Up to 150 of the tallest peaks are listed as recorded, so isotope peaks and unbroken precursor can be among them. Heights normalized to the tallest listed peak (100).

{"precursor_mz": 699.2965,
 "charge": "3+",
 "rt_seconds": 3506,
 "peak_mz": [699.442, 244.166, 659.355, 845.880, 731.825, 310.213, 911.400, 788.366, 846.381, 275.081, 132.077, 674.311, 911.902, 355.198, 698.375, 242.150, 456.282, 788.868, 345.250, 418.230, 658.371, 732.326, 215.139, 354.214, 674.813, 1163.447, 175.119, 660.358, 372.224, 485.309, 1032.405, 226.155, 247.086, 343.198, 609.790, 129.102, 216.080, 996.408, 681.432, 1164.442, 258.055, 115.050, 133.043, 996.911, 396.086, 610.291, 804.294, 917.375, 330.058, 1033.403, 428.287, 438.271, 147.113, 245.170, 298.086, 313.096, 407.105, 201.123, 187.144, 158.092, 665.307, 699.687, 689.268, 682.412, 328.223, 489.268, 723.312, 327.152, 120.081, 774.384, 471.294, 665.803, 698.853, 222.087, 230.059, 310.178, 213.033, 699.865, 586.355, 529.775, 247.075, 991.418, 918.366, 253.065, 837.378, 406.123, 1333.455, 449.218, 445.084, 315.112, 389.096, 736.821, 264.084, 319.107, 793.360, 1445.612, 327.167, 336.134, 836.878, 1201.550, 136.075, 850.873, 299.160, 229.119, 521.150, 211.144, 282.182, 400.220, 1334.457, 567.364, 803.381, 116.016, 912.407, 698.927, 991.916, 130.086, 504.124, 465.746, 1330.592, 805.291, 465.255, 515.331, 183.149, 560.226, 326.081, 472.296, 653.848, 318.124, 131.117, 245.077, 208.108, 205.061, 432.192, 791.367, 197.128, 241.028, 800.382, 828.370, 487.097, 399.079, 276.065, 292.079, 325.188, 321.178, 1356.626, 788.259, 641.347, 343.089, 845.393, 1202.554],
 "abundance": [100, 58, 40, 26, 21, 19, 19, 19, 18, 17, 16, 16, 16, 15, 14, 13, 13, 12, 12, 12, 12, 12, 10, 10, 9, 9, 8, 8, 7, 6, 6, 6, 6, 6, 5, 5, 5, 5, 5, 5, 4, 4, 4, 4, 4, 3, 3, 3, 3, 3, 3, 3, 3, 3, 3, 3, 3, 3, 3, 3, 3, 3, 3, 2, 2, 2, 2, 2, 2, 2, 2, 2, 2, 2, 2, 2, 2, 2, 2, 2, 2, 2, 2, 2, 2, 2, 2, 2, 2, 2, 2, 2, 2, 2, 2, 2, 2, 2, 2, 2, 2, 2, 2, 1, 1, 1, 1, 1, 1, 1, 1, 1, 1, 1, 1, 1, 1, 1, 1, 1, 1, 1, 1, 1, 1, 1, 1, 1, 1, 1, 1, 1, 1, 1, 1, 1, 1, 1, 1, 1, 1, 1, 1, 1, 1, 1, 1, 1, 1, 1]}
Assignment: NC[Carbamidomethyl]MDIDEC[Carbamidomethyl]ERN[Deamidated]PLLC[Carbamidomethyl]R
Est. probability: 0.99
Mods: carbamidomethylation on C2, carbamidomethylation on C8, deamidation on N11 and carbamidomethylation on C15
Chemical formula: C81H134N26O31S4
Bond coverage: 11 of 15
Taxon: Homo sapiens
Observed mass: 2094.868 Da
Order not shown by the fragments: R10-N11, P12-C15
Peak annotations: 175.119 y1 | 658.371 y5 | 465.255 y7++ | 529.775 y8++ | 609.790 y9++ | 674.311 y10++ | 731.825 y11++ | 788.366 y12++ | 845.880 y13++ | 911.400 y14++ | 991.418 y15++ | 275.081 b2 | 406.123 b3 | 521.150 b4 | 158.092 y1-NH3 | 318.124 y2-NH3 | 641.347 y5-NH3 | 321.178 y5-NH3++ | 1201.550 y9-NH3 | 1330.592 y10-NH3 | 665.307 y10-H2O++ | 1445.612 y11-NH3 | 723.312 y11-NH3++ | 836.878 y13-H2O++ | 258.055 b2-NH3 | 389.096 b3-NH3 | 504.124 b4-NH3 | 247.086 a2 | 407.105 internal C[Carbamidomethyl]MD | 133.043 immonium C(cam) | 610.291 y9++ 13C | 665.803 y10-H2O++ 13C | 674.813 y10++ 13C | 732.326 y11++ 13C | 788.868 y12++ 13C | 837.378 y13-H2O++ 13C | 846.381 y13++ 13C | 911.902 y14++ 13C | 912.407 y14++ 13C2 | 991.916 y15++ 13C | 1202.554 y9-NH3 13C

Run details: Sampled organism(s): Homo sapiens. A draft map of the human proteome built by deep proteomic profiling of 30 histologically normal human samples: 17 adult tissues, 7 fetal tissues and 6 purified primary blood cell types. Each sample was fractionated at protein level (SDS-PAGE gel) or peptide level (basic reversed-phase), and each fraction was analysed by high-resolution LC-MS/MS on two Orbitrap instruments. Sample conditions: clinical group: histologically normal; time: adult; material: gallbladder; extract: basic reversed-phase peptide fractionation; method: basic reversed-phase fractionation, LTQ Orbitrap Elite; fraction: 19. The digest was prepared with trypsin. Fragmentation: HCD.